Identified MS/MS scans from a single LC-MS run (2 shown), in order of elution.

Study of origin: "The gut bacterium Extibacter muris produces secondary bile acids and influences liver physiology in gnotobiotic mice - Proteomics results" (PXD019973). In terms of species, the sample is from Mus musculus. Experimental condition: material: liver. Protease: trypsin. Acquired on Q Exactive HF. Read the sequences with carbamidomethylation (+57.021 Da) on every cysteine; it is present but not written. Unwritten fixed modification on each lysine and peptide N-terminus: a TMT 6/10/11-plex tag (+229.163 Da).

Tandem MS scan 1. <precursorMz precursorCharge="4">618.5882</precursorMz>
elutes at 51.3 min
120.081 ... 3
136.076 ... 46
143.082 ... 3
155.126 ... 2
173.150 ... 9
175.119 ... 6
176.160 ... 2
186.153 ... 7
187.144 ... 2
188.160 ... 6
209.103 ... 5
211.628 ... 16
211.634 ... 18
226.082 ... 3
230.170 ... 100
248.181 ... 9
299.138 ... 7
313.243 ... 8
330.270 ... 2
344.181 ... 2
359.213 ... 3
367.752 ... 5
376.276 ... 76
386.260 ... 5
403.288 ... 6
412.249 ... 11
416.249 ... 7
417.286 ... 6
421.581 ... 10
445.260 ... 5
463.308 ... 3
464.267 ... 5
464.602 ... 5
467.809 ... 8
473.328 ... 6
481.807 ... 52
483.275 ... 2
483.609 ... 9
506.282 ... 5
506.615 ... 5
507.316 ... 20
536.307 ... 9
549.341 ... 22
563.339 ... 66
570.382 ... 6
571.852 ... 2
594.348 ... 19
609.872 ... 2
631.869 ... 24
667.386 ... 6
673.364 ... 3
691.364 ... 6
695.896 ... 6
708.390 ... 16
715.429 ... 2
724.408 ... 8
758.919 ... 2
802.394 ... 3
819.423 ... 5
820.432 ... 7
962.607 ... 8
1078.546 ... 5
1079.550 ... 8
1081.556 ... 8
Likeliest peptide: FKVEYHAGGSTQNSMK - near certain
Matched intensity: 68%
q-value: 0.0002
Residues the ladder does not order: F1-K2, S10-Q12
Peak identities: 120.081 (imm(F)), 136.076 (imm(Y)), 209.103 (internal-HA), 230.170 (whole tag), 367.752 (b2++), 376.276 (y1), 417.286 (b3++), 421.581 (b6+++), 445.260 (b7+++), 464.267 (b8+++), 464.602 (b8+++ isotope), 481.807 (b4++), 483.275 (b9+++), 507.316 (y2), 563.339 (b5++), 594.348 (y3), 631.869 (b6++), 667.386 (b7++), 691.364 (y4-NH3), 695.896 (b8++), 708.390 (y4), 724.408 (b9++), 758.919 (b10-H2O++), 819.423 (y5-NH3), 962.607 (b4), 1081.556 (y8)

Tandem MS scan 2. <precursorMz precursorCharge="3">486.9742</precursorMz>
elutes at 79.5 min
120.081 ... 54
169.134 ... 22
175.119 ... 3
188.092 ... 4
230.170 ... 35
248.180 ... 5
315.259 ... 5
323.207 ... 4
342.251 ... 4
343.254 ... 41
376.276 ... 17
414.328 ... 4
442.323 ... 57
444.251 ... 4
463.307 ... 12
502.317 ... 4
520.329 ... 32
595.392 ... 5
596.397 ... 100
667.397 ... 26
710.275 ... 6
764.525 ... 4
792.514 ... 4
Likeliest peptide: LVPGPVFGSK - near certain
Matched intensity: 88%
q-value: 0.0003
Residues the ladder does not order: P3-G4, P5-V6
Peak identities: 120.081 (imm(F)), 230.170 (whole tag), 315.259 (a1), 343.254 (b1), 376.276 (y1), 414.328 (a2), 442.323 (b2), 463.307 (y2), 502.317 (y3-H2O), 520.329 (y3), 596.397 (b4), 667.397 (y4), 764.525 (a6), 792.514 (b6)